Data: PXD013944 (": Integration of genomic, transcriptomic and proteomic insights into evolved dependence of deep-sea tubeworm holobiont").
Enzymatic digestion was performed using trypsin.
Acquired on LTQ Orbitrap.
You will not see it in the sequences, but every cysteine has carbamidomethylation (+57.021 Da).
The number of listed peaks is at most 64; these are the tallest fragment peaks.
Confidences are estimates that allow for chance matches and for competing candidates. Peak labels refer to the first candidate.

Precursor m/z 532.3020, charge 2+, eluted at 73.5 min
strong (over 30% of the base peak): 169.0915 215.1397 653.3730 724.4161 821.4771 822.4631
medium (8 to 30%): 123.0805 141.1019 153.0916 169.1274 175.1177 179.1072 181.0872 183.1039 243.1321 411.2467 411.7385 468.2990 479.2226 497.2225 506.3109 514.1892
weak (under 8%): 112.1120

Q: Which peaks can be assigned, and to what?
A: 175.1177: y1, 215.1397: a2, 243.1321: b2, 506.3109: y4, 653.3730: y5, 724.4161: y6, 821.4771: y7

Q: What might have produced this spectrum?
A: LEPAFAIFR
Certainty: 0.99
Next best: none in contention